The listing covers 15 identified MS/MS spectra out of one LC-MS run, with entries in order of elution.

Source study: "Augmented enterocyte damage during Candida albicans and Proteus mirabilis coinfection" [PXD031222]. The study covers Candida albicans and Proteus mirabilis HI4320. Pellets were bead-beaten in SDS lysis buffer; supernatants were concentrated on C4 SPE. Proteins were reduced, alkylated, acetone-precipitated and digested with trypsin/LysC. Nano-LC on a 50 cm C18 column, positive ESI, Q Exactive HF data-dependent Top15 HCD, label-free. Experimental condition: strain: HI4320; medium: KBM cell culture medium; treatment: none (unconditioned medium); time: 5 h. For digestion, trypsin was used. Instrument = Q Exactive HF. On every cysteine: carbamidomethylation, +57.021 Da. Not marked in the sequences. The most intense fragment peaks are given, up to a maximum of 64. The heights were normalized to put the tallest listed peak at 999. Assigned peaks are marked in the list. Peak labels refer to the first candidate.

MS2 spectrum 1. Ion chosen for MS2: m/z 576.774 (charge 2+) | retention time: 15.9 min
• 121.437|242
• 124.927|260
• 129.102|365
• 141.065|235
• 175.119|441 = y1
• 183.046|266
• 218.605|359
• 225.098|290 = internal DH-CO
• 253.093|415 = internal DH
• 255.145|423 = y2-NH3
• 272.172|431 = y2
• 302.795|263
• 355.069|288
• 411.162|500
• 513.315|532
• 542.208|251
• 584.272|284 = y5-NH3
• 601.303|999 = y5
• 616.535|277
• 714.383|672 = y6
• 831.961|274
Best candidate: GEDHINNTPR (0.90)

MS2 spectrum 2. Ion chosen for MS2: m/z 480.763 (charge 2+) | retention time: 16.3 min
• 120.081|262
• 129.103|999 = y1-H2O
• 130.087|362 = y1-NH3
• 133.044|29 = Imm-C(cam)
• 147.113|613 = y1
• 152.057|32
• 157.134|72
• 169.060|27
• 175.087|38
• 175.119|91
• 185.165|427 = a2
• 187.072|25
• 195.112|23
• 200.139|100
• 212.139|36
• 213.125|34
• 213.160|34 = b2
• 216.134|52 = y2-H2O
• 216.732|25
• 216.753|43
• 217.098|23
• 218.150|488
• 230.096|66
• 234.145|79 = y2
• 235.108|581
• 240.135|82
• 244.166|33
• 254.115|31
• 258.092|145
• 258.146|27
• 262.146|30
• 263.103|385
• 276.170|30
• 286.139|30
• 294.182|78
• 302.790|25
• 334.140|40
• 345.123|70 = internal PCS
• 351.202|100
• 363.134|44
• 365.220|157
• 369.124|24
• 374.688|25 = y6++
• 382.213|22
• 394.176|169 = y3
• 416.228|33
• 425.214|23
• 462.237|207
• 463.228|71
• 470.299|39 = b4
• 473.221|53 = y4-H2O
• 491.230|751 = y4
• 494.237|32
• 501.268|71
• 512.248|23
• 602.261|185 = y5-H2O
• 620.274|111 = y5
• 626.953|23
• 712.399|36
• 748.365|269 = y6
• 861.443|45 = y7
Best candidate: VIKEPCSK (0.99)

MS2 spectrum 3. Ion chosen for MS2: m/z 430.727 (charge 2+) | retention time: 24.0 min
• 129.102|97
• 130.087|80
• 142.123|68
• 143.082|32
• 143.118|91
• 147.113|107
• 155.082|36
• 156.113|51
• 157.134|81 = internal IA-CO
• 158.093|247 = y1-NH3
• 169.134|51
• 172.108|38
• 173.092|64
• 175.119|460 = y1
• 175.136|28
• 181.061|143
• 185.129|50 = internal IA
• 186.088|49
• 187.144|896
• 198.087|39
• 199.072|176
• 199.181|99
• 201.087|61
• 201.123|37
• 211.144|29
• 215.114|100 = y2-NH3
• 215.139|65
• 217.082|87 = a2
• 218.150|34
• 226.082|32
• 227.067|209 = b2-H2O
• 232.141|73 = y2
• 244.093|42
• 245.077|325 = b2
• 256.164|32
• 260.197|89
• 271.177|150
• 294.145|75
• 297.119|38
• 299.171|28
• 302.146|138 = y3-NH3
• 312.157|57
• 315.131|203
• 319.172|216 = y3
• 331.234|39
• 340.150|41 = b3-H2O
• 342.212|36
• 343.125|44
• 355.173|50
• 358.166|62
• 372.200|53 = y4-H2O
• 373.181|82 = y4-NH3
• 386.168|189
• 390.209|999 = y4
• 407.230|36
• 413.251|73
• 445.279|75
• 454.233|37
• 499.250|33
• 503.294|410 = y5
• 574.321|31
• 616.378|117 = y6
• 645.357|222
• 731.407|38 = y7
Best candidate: EDLIASGR (0.99)
Probably co-isolated: TLAENALK, charge 2, m/z 430.25; its peaks: y1 at 147.113; b2 at 215.139; y2 at 260.197; y3 at 331.234; y4 at 445.279; y5 at 574.321; y6 at 645.357

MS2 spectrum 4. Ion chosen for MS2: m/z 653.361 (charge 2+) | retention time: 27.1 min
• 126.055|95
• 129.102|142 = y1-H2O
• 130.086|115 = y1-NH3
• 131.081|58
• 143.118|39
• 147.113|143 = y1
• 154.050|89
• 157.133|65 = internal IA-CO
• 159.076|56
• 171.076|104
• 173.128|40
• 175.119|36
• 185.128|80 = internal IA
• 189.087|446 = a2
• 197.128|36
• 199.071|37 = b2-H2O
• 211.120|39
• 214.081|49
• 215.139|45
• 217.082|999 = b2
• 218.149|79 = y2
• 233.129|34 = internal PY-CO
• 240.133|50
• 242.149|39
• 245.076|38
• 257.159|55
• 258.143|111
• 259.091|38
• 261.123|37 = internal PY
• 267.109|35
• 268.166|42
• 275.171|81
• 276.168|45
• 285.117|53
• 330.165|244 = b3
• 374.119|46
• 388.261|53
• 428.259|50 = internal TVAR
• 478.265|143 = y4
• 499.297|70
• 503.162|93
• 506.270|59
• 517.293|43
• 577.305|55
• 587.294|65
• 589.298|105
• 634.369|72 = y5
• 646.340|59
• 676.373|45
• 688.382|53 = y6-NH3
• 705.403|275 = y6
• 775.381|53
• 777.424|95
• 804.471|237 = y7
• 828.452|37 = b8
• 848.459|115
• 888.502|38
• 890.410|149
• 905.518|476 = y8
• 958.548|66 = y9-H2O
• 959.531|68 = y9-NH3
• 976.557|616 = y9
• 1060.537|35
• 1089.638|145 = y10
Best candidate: SEIATVARPYAK (0.99)

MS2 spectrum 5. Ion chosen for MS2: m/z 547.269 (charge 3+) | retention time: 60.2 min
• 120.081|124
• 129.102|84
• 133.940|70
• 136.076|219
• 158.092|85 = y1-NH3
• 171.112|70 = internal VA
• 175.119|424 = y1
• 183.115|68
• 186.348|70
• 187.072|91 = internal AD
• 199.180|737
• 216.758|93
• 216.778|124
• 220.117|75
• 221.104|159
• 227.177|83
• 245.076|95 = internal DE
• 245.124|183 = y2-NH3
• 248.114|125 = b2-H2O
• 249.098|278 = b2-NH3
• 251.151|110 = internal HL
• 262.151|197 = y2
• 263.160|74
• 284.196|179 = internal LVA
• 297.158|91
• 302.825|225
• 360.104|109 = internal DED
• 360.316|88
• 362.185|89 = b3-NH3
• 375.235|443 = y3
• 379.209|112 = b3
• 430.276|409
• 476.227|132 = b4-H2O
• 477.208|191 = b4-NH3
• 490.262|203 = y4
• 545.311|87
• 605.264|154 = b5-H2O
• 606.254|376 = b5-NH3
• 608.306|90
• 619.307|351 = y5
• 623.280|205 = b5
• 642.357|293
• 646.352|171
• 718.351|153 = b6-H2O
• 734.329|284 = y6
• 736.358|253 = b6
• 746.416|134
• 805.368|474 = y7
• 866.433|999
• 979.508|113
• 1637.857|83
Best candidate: QHLDELVADEDLSR (0.99)

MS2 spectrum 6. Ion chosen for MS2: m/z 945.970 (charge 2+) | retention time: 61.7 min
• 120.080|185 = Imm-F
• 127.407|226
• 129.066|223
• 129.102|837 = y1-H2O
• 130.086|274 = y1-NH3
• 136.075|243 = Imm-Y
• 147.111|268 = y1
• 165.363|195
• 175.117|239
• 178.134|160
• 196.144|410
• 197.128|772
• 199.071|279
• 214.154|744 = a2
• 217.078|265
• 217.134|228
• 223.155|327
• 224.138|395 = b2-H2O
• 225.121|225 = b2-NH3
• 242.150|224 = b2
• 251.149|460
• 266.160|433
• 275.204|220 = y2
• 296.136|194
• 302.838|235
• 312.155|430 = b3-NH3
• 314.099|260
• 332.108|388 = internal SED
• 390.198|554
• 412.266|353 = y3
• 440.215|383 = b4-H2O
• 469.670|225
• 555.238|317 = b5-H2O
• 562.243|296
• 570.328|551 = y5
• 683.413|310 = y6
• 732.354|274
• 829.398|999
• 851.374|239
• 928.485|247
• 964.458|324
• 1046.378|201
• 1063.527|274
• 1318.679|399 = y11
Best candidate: QLSEDPFNNYLSAHKK (0.90)

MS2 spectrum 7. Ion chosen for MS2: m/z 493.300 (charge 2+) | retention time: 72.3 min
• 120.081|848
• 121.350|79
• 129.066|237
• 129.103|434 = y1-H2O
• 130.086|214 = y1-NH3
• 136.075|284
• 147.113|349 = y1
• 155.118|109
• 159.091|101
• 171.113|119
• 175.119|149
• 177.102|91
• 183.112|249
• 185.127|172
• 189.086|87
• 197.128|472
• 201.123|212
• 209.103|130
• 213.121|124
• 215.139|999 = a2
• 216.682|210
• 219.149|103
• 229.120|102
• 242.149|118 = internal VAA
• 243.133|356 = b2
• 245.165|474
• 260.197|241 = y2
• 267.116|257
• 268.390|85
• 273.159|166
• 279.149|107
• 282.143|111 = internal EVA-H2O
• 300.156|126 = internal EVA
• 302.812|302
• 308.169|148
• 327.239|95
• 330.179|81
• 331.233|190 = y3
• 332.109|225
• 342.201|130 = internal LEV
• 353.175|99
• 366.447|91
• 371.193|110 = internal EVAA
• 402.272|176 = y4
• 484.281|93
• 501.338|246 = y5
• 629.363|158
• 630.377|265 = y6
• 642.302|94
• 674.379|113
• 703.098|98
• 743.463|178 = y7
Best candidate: EILEVAALK (0.99)

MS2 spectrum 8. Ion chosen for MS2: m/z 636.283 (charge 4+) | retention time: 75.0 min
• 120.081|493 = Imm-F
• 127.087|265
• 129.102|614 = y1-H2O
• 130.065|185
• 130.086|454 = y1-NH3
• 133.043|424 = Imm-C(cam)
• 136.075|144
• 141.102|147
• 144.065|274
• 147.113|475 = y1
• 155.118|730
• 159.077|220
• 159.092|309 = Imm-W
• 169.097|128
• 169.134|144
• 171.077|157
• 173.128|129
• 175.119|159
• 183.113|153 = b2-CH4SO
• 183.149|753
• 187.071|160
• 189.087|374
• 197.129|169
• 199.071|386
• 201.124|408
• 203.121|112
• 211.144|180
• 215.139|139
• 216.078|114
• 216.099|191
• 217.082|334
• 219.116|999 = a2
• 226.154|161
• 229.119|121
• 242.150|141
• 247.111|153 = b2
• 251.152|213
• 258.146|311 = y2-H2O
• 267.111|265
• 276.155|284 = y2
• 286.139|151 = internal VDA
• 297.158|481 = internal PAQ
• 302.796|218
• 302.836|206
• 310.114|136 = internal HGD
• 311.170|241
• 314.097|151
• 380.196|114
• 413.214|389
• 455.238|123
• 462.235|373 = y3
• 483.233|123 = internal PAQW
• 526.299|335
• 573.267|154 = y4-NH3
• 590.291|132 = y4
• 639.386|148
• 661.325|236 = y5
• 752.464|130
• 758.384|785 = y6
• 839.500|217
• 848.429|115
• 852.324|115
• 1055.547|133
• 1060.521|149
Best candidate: M(ox)VDALQFHEEHGDVCPAQWEK (0.90)

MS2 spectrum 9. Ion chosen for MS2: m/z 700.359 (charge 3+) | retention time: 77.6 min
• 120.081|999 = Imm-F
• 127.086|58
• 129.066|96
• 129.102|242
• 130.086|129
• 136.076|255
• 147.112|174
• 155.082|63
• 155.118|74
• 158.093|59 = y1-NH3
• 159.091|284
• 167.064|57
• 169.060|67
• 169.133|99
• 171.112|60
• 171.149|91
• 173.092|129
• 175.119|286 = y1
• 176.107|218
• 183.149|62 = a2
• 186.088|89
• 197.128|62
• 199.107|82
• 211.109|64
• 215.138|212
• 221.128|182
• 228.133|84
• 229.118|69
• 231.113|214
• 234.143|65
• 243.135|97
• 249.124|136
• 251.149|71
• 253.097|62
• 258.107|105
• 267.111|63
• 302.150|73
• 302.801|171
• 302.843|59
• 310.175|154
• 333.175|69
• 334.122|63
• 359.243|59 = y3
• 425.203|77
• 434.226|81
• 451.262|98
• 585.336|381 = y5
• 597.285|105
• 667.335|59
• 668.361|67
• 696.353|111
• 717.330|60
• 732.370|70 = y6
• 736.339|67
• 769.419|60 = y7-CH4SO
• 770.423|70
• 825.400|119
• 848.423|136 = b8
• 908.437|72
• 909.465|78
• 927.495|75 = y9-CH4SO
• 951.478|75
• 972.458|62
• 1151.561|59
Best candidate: IPAEHQTALFSATM(ox)PEAIR (0.90)

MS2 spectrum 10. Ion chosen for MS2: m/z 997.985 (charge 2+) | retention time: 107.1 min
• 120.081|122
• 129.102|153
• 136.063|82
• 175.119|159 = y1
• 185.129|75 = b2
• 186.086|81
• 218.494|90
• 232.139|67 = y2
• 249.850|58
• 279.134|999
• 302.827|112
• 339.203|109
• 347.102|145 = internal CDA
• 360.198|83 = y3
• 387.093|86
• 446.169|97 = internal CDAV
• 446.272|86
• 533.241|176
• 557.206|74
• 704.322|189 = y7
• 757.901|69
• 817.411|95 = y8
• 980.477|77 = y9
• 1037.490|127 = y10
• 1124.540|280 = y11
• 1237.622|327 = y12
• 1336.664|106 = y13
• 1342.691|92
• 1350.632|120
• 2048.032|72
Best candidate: LAQCDAVLSGYLGSAEQGR (0.99)

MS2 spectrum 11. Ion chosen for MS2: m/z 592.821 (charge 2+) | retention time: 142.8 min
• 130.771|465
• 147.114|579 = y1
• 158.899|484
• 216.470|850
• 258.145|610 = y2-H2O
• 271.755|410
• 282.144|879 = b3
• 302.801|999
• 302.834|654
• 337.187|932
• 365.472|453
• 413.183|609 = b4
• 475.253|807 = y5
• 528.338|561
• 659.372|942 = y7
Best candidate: (pyro)-QVAMLAIAGAEK (0.90)

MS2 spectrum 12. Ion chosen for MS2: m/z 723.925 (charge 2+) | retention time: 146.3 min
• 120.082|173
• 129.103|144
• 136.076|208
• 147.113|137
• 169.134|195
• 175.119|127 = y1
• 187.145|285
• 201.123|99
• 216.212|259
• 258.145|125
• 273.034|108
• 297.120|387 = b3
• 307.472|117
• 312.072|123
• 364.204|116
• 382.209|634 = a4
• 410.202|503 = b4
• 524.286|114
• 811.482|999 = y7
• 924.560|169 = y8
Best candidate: (pyro)-QNAILIPQQAVIR (0.90)

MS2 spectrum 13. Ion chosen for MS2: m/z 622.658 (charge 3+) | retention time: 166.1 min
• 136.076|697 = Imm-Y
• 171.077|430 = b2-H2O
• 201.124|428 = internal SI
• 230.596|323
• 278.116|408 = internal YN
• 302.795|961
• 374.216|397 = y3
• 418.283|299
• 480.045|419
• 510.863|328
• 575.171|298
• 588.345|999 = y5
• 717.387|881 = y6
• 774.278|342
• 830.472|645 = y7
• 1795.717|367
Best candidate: STAESIVYNALETLAQR (0.90)

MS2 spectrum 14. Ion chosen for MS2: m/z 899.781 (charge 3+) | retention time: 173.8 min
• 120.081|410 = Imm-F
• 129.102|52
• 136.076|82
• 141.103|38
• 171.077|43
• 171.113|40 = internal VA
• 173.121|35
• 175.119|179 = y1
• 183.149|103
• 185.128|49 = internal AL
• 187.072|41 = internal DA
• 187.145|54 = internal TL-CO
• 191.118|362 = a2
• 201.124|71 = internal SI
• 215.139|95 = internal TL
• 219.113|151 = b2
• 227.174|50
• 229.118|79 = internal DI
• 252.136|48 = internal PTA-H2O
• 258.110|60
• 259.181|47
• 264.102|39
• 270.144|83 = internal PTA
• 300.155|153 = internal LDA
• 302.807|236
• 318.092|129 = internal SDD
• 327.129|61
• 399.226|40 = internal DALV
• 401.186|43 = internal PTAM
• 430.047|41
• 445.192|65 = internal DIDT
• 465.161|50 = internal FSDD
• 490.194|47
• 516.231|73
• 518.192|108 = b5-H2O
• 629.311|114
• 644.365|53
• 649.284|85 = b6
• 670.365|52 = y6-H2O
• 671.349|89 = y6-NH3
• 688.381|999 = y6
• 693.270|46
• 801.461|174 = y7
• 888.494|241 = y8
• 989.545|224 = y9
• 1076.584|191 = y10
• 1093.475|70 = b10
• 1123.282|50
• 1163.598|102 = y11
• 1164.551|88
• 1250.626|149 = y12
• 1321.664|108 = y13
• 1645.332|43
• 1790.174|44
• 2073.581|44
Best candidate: AFSDDIDTLDALVASSSTSIPTAMLR (0.90)

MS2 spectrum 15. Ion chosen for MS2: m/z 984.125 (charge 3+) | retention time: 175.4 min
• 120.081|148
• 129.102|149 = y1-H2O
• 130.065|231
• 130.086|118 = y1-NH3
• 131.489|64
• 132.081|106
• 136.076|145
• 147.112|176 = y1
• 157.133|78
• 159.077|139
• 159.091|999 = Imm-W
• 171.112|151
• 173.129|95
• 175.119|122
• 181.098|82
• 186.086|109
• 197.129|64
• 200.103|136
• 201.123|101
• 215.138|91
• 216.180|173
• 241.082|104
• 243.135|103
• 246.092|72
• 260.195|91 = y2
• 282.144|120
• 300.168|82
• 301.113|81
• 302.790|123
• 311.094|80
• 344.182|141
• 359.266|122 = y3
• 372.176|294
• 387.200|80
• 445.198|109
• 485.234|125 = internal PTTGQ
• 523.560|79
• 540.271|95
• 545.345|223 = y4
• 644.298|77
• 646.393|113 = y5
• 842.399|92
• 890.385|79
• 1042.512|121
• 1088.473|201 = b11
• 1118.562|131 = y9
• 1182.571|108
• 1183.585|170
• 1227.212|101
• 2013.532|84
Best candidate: MDPTTGQSAAQWLMNAEEDDITWVLK (0.90)